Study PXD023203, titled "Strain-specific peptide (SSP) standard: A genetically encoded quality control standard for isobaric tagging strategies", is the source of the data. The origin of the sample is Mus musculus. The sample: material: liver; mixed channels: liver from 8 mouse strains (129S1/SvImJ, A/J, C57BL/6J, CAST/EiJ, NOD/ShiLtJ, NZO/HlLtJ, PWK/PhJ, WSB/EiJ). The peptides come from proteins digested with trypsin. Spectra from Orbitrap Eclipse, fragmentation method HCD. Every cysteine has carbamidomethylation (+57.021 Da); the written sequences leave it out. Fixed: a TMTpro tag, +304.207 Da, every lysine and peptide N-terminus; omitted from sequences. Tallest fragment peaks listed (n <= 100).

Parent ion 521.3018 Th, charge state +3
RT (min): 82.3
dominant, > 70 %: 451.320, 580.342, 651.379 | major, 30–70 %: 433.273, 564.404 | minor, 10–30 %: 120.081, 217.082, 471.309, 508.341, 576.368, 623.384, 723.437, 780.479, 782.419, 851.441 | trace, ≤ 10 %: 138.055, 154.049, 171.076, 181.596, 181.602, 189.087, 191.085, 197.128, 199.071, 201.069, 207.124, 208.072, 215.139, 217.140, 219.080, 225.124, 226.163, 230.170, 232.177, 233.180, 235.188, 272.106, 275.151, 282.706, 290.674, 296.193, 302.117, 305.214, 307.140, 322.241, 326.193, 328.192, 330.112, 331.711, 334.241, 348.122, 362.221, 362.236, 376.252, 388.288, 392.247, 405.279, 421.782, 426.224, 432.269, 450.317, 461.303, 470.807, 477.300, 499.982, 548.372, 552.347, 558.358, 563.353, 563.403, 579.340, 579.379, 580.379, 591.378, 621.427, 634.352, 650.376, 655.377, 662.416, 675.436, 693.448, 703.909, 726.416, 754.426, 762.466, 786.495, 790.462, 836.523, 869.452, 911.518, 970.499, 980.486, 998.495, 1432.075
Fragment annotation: 451.320 is y1 | 226.163 is y1^2 | 564.404 is y2 | 282.706 is y2^2 | 693.448 is y3 | 780.479 is y4 | 911.518 is y5 | 328.192 is y6^3 | 433.273 is b1 | 580.342 is b2 | 651.379 is b3 | 782.419 is b4 | 869.452 is b5 | 998.495 is b6 | 675.436 is y3-H2O | 762.466 is y4-H2O | 634.352 is b3-NH3 | 851.441 is b5-H2O | 980.486 is b6-H2O | 405.279 is a1 | 552.347 is a2 | 623.384 is a3 | 754.426 is a4 | 970.499 is a6 | 189.087 is internal SE-CO | 191.085 is internal MS-CO | 199.071 is internal SE-H2O | 201.069 is internal MS-H2O | 217.082 is internal SE | 219.080 is internal MS | 330.112 is internal MSE-H2O | 348.122 is internal MSE | 120.081 is imm(F) | 305.214 is tag ion
Suggested sequence: QFAMSELK
Assignment confidence: firm, 99%
Molecular formula: C58[13C]14H118N12[15N]4O19S
Precursor mass error: +0.3 ppm
Share of listed intensity explained: 73%
Backbone bonds with an ion: 7 of 7
Order not shown by the fragments: none